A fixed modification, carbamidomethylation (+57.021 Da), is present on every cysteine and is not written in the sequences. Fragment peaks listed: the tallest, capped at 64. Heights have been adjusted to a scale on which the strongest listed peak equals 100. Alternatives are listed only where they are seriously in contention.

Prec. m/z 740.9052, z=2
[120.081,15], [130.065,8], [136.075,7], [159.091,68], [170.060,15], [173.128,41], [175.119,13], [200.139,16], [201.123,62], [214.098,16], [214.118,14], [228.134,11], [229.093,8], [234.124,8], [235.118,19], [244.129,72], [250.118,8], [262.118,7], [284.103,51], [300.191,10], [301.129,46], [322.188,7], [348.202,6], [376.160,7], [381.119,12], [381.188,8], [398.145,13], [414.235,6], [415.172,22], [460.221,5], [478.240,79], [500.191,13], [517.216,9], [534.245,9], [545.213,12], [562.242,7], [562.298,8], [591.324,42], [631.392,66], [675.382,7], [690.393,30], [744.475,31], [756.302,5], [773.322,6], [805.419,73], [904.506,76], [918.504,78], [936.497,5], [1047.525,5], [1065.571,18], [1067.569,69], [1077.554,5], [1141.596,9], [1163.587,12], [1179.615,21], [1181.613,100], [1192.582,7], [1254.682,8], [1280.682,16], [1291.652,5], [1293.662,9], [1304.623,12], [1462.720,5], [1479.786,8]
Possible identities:
  SLVNYCLPIVFR 0.99
Modifications: only the fixed ones; Formula: C69H109N17O17S; Calculated mass: 1479.7908 Da; Bonds covered: 8 of 11; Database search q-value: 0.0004; Measured neutral mass: 1479.796 Da; Order not shown by the fragments: S1-L2, P8-V10
Ions assigned: 120.081 = imm F; 136.075 = imm Y; 173.128 = a2; 175.119 = y1; 201.123 = b2; 300.191 = b3; 322.188 = y2; 414.235 = b4; 631.392 = y5; 744.475 = y6; 904.506 = y7; 1067.569 = y8; 1141.596 = b10-H2O; 1181.613 = y9; 1280.682 = y10

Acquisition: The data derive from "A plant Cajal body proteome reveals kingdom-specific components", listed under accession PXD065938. The biological source of the sample is Nicotiana benthamiana. For digestion, trypsin was used. Processing: isotope clusters collapsed and converted to charge 1; other peaks left as measured.